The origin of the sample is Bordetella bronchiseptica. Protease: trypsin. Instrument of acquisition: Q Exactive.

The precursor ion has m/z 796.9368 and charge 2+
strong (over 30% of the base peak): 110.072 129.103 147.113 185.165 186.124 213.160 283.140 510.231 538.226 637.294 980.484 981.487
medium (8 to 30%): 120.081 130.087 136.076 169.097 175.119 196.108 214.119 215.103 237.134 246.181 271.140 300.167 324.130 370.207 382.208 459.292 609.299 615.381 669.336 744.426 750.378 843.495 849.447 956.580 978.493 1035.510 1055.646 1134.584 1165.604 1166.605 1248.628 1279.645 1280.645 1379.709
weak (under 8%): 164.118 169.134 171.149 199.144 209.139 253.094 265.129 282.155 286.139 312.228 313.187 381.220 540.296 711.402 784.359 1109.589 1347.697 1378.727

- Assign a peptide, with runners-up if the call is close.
  VDADHVLVEGVNVVK
How sure: confident, 99%

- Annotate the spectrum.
  immonium H (110.072); y1-H2O+ (129.103); y1-NH3+ (130.087); y1+ (147.113); b2+ (215.103); y2+ (246.181); int(GVN) (271.140); b3+ (286.139); int(VNV) (313.187); int(ADH) (324.130); int(GVNV) (370.207); y4+ (459.292); a5+ (510.231); b5+ (538.226); a6+ (609.299); y6+ (615.381); b6+ (637.294); y7+ (744.426); b7+ (750.378); y8+ (843.495); b8+ (849.447); y9+ (956.580); b9+ (978.493); b10+ (1035.510); y10+ (1055.646); b11+ (1134.584); b12+ (1248.628); b13+ (1347.697)
Probable co-eluting peptide: IVVNGKPVDEFFAR/2 at m/z 795.94, with y1+ (175.119); b2+ (213.160); b3+ (312.228); y4+ (540.296); y5+ (669.336); y6+ (784.359); y8+ (980.484); y10+ (1165.604); y11+ (1279.645)